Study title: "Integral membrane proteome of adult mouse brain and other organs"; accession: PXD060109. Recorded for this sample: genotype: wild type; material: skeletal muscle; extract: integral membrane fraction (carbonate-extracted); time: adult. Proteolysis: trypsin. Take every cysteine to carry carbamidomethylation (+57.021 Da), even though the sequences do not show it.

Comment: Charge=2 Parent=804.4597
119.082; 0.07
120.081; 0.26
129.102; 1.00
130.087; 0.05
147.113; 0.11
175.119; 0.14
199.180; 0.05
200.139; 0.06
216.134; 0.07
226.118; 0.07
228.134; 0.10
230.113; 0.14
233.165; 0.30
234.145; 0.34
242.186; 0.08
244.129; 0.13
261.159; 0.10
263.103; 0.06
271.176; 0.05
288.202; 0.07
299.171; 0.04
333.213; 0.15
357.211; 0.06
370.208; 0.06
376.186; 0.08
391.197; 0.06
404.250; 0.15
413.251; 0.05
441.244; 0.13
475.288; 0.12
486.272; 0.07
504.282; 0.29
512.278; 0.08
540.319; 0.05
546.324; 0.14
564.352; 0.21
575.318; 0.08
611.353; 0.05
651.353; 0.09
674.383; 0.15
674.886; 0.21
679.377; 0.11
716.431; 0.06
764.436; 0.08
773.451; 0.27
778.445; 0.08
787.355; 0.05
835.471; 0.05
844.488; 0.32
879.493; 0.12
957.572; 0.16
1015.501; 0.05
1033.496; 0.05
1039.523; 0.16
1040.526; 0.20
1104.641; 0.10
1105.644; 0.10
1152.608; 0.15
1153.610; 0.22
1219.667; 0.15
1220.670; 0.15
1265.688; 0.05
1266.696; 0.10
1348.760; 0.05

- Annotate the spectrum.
  imm. F 120.081, y1-H2O 129.102, y1-NH3 130.087, y1 147.113, y2-H2O 216.134, int GGI 228.134, a2 233.165, y2 234.145, int LK 242.186, int KD 244.129, b2 261.159, int DF 263.103, int LAGG 299.171, y3 333.213, int LKD 357.211, int DFL 376.186, int KDF 391.197, y4 404.250, y5 475.288, b4-H2O 486.272, b4 504.282, y6 546.324, b5 651.353, y14++ 674.383, y14++ isotope 674.886, b14-NH3++ 679.377, y8 716.431, b6 764.436, y9 773.451, b7 835.471, y10 844.488, y11 957.572, y12 1104.641, y12 isotope 1105.644, y13 1219.667, y13 isotope 1220.670

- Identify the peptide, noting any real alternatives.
  1) FLKDFLAGGIAAAVSK (confidence 99%)

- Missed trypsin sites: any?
  The peptide has 1, after K3.

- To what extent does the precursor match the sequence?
  Using the theoretical m/z of 804.4614, one obtains an error of -2.1 ppm.